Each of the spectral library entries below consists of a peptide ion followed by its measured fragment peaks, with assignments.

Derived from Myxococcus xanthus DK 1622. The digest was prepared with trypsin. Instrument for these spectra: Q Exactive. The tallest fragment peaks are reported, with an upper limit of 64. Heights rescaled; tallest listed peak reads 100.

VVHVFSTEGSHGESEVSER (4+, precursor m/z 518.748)
149.045(5.5)
158.092(8.4) "y1-NH3"
167.055(9.6)
169.097(6.5)
171.149(17.4) "a2"
175.119(56.1) "y1"
189.087(5.4) "ST internal"
193.097(5.2)
199.144(5.6) "b2"
201.124(5.6)
209.140(19.3) "VH-CO internal"
217.082(9.0) "ES internal"
219.149(8.0) "VF-CO internal"
221.092(14.6)
223.156(16.1)
237.135(34.4) "VH internal"
247.143(5.9) "VF internal"
251.150(22.2)
274.187(9.7)
276.167(5.6)
277.676(12.3)
282.120(5.6) "GSH internal"
299.062(49.6)
304.162(16.1) "y2"
336.203(70.6) "b3"
344.977(7.0)
359.028(6.1)
366.193(7.3)
391.194(100.0) "y3"
407.276(5.7) "a4"
415.036(12.9)
435.272(27.5) "b4"
483.271(5.6) "VHVF internal"
490.262(39.9) "y4"
506.225(5.7) "y9-H2O^2+"
515.234(23.8) "y9^2+"
578.253(6.1) "y11-H2O^2+"
580.367(5.5)
582.339(13.7) "b5"
587.259(22.4) "y11^2+"
601.294(5.2) "y5-H2O"
616.343(8.6)
619.306(8.0) "y5"
642.776(19.3) "y12-H2O^2+"
651.361(10.2) "b6-H2O"
651.778(12.7) "y12^2+"
669.374(5.8) "b6"
675.307(6.3)
685.290(5.6)
693.293(7.0)
700.364(7.8)
702.305(8.3) "y13^2+"
706.334(13.2) "y6"
718.335(6.2) "b14-H2O^2+"
745.386(9.6)
786.337(7.3)
787.395(24.9)
816.420(9.8)
835.380(7.7) "y7"
837.434(5.3)
873.443(19.8)
874.428(9.2)
892.400(38.8) "y8"
900.479(7.8)
Reliability: firm, 99%

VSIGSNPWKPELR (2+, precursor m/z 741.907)
110.072(10.5)
120.081(10.6)
129.103(17.4)
130.086(5.9)
136.076(8.7)
141.102(5.6)
143.118(22.7) "IG-CO internal"
147.113(7.8)
159.092(5.2) "immonium W"
159.113(11.3) "a2"
169.097(11.7) "b2-H2O"
171.076(4.8)
171.113(29.9) "IG internal"
173.129(12.7) "SI-CO internal"
175.119(30.1) "y1"
187.108(24.7) "b2"
189.087(5.8)
201.124(11.6) "SI internal"
214.119(4.8)
226.119(4.7)
240.134(6.9) "SIG-H2O internal"
256.144(5.8) "PW-CO internal"
258.145(10.2) "SIG internal"
270.144(12.7)
272.163(6.0)
282.182(14.7) "b3-H2O"
284.139(16.4) "PW internal"
288.203(56.1) "y2"
313.151(5.2)
323.171(9.8)
327.166(5.6)
341.182(12.7)
357.215(5.0) "b4"
372.187(5.7) "IGSN internal"
412.235(18.1) "PWK internal"
432.235(8.9)
463.268(15.6) "y7^2+"
497.272(5.1) "y4-NH3"
514.299(91.3) "y4"
520.289(9.4) "y8^2+"
540.279(9.0) "b6-H2O"
558.287(6.2) "b6"
563.808(7.2) "y9^2+"
592.315(22.8) "y10^2+"
642.394(21.1) "y5"
648.856(24.3) "y11^2+"
692.375(24.6) "y12^2+"
732.902(9.9) "p-H2O^2+"
733.403(10.3) "p-H2O^2+ 13C"
828.481(14.8) "y6"
908.416(5.3)
909.408(10.4)
925.525(100.0) "y7"
1022.449(7.2)
1023.432(27.2)
1024.440(45.4)
1039.566(18.5) "y8"
1123.498(8.5)
1126.602(14.8) "y9"
1166.599(13.0) "y10-NH3"
1183.622(36.8) "y10"
1210.537(8.8)
1296.698(7.5) "y11"
1311.580(7.3)
Reliability: firm, 99%

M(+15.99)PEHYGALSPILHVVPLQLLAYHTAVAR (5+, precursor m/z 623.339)
215.139(9.8)
227.175(20.2) "IL internal"
227.280(8.6)
233.165(28.2)
237.134(9.2) "HV internal"
242.150(9.9) "LQ internal"
246.157(16.9) "y2"
261.161(42.5)
318.681(9.0) "y6-H2O^2+"
327.687(27.2) "y6^2+"
334.145(27.3)
336.202(8.5) "HVV internal"
339.202(56.6) "PLQ internal"
345.224(19.7) "y3"
350.218(8.2) "LHV internal"
366.144(31.7) "b6^2+"
369.664(23.1)
401.663(24.1) "b7^2+"
409.219(20.2) "y7^2+"
416.262(38.9) "y4"
444.210(8.5)
444.738(23.7) "y8^2+"
447.199(39.5) "b4-CH4SO"
452.286(12.2) "PLQL internal"
458.207(8.6) "b8^2+"
460.718(19.0)
461.285(9.1) "PILH internal"
469.719(9.1)
501.278(34.3) "y9^2+"
511.197(25.7) "b4"
517.309(71.8) "y5"
557.820(28.1) "y10^2+"
559.319(24.2)
560.350(25.5)
575.289(10.3)
596.677(8.9) "y16^3+"
606.880(9.0)
613.340(25.3) "y11-NH3^2+"
631.336(10.0)
654.366(100.0) "y6"
658.365(8.2)
659.417(57.7)
661.406(22.3)
704.422(19.8) "y19^3+"
704.760(35.5) "y19^3+ 13C"
718.412(8.8) "y13-NH3^2+"
726.921(66.1) "y13^2+"
727.422(71.0) "y13^2+ 13C"
731.862(11.2) "b13^2+"
738.316(11.2) "b7-CH4SO"
746.457(21.5)
776.444(31.0) "y14^2+"
781.394(10.7) "b14^2+"
782.408(8.5)
802.317(47.2) "b7"
817.430(70.1) "y7"
830.931(18.8) "b15^2+"
831.429(30.3) "b15^2+ 13C"
888.467(97.9) "y8"
894.519(9.9) "y16^2+"
940.491(8.8)
1001.555(63.1) "y9"
1114.632(29.9) "y10"
1452.831(28.3) "y13"
Reliability: firm, 99%

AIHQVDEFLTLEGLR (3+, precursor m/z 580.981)
120.081(100.0) "immonium F"
129.103(25.7)
130.065(5.3)
130.087(7.6)
136.076(16.4)
143.118(8.9) "GL-CO internal"
147.113(11.1)
155.082(4.9)
157.134(8.2) "a2"
158.092(10.4) "y1-NH3"
159.092(9.8)
169.134(5.3)
171.113(5.2) "GL internal"
173.129(9.5)
175.119(45.6) "y1"
185.129(5.6) "b2"
185.165(9.1)
187.144(28.2) "LT-CO internal"
197.129(5.3) "LT-H2O internal"
199.180(8.5)
200.141(6.3)
201.123(7.8)
215.139(19.9) "LT internal"
227.175(7.4)
233.164(6.0) "FL-CO internal"
243.134(7.3) "LE internal"
245.077(6.1) "DE internal"
255.149(9.8)
261.161(5.9) "FL internal"
266.126(10.0) "HQ internal"
271.177(5.4) "y2-NH3"
272.176(17.0)
322.187(15.2) "b3"
328.194(5.9) "y3-NH3"
338.182(13.0)
339.215(5.4)
345.224(42.8) "y3"
450.246(18.6) "b4"
456.256(3.3) "y4-H2O"
471.768(9.1)
474.268(50.7) "y4"
480.221(6.2) "HQVD internal"
517.275(7.9)
549.317(12.1) "b5"
587.351(41.6) "y5"
607.323(5.5)
609.262(7.0)
644.374(5.6)
664.339(13.9) "b6"
665.351(5.5)
680.414(5.5)
688.400(81.1) "y6"
692.888(7.7)
708.419(9.6)
732.403(18.9)
783.472(9.0) "y7-H2O"
793.383(35.2) "b7"
801.487(21.7) "y7"
835.437(5.4)
861.450(12.4)
912.463(6.2) "a8"
934.498(3.3)
940.451(29.1) "b8"
948.526(6.9)
Reliability: firm, 99%